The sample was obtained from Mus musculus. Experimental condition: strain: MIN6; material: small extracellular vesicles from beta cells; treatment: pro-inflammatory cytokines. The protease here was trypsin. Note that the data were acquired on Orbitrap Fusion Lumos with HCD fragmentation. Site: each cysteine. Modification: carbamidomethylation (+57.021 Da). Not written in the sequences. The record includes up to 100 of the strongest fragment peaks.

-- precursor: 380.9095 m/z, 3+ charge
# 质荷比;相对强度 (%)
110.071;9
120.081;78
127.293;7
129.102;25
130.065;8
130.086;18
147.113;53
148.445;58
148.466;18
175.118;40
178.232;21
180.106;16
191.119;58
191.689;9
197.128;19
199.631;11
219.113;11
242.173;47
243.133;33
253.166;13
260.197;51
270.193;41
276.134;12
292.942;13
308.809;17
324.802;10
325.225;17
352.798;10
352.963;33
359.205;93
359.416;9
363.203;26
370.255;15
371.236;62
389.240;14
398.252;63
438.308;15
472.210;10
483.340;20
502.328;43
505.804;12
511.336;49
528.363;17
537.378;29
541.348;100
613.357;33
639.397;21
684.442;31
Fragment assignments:
147.113 y1 +K
260.197 y2 +L
389.240 y3 +E
502.328 y4 +L
270.193 b2 +LR
398.252 b3 +Q
199.631 b3^2+
511.336 b4 +L
639.397 b5 +Q
129.102 y1-H2O
130.086 y1-NH3
613.357 y5-NH3
505.804 y8-NH3^2+
253.166 b2-NH3
191.119 b3-NH3^2+
370.255 a3
483.340 a4
Peptide: LRQLQLELK (prob. 0.50) / IRQLQLELK (prob. 0.50)
Observed mass: 1139.707 Da